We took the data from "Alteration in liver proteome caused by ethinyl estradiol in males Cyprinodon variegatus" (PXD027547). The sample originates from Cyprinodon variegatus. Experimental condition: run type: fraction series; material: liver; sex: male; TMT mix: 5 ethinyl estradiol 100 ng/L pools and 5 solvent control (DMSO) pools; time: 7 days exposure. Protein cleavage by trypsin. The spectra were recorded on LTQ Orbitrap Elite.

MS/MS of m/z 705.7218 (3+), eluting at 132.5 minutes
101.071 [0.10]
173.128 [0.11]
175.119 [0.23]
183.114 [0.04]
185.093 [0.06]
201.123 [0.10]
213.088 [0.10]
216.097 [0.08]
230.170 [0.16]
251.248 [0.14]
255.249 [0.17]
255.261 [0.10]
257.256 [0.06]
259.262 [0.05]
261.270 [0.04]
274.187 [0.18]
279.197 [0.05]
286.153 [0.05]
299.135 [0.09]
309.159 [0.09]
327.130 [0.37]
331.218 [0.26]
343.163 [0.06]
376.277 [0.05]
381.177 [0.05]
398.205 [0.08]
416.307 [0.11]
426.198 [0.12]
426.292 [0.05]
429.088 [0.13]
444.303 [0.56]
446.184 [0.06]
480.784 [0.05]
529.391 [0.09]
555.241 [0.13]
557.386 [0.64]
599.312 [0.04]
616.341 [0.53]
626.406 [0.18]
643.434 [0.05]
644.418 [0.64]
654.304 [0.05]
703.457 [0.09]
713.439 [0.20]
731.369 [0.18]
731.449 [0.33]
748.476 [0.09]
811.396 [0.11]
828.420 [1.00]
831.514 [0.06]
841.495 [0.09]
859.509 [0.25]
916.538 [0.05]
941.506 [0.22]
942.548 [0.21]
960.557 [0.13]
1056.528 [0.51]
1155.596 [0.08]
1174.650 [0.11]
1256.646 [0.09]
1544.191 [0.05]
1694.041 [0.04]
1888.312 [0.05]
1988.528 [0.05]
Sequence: (+229.16)-TILSSQTVDLPDNVEVR
Certainty: confident, 99%
Molecular formula: C88[13C]4H156N23[15N]O32; Mass error: +0.6 ppm; Organism: Cyprinodon variegatus; Stretches of unproven order: N13-E15
Annotation: 101.071 = immonium Q; 173.128 = internal-LS-CO; 175.119 = y1+; 183.114 = internal-LS-H2O; 185.093 = internal-PD-CO; 201.123 = internal-LS; 213.088 = internal-PD; 216.097 = internal-SQ; 230.170 = whole tag; 274.187 = y2+; 327.130 = internal-PDN; 331.218 = b1+; 343.163 = internal-NVE; 416.307 = a2+; 426.198 = internal-PDNV; 426.292 = b2-H2O+; 444.303 = b2+; 529.391 = a3+; 555.241 = internal-PDNVE; 557.386 = b3+; 599.312 = y5-NH3+; 616.341 = y5+; 626.406 = b4-H2O+; 644.418 = b4+; 703.457 = a5+; 713.439 = b5-H2O+; 731.369 = y6+; 731.449 = b5+; 811.396 = y7-NH3+; 828.420 = y7+; 831.514 = a6+; 841.495 = b6-H2O+; 859.509 = b6+; 941.506 = y8+; 942.548 = b7-H2O+; 960.557 = b7+; 1056.528 = y9+; 1155.596 = y10+; 1174.650 = b9+; 1256.646 = y11+